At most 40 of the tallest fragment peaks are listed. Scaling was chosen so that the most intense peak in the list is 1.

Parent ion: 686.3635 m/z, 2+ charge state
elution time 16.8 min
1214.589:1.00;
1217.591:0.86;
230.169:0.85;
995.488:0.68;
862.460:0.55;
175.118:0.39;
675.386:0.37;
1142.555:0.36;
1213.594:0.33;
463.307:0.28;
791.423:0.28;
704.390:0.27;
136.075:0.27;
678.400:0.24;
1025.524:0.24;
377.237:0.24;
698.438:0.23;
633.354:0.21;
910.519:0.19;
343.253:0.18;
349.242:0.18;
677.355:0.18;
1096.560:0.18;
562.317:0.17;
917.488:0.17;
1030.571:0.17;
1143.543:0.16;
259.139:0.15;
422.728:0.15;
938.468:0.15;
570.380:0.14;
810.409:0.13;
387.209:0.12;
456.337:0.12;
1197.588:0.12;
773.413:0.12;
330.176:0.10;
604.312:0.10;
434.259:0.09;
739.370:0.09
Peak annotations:
175.118 y1+ +R
739.370 y7+
810.409 y8+ +A
938.468 y10+ +GA
995.488 y11+ +G
377.237 b1+ +[TMT6plex]-F
434.259 b2+ +G
562.317 b4+ +GA
633.354 b5+ +A
704.390 b6+ +A
791.423 b7+ +S
862.460 b8+ +A
1025.524 b9+ +Y
1096.560 b10+ +A
259.139 y2-NH3+
330.176 y3-NH3+
773.413 b7-H2O+
349.242 a1+
677.355 prec-H2O++
136.075 immonium Y
230.169 intact tag
ID: [TMT6plex]-FGGAAASAYATR (0.99)
Modifications: a TMT 6/10/11-plex tag on the N-terminus
Formula: C58[13C]4H95N16[15N]O18
Cleavages seen: 10 of 11
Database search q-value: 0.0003
Source protein: Putative pab1-binding protein (CTHT_0061050, G0SF74)
Residues: 284-295
Taxon: Chaetomium thermophilum
Precursor neutral mass: 1370.712 Da
Order not fixed by the main ion series: G3-A4
Apparently also in the isolation window: [TMT6plex]-LLNQPDSK[TMT6plex], 2+, precursor 686.91. Ions: b2+ 456.337, y2+ 463.307, b3+ 570.380, y4+ 675.386, b4+ 698.438, b6+ 910.519, y6+ 917.488, y7+ 1030.571

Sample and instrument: Organism(s): Thermochaetoides thermophila. Conditions of this sample: strain: CGMCC 3.17990; material: mycelium; medium: CCM medium; time: 3 days growth; temperature: 30, 50 and 55 °C mixed in one TMT set; fraction: 7. Cleavage enzyme: trypsin. Measured on Q Exactive Plus (HCD).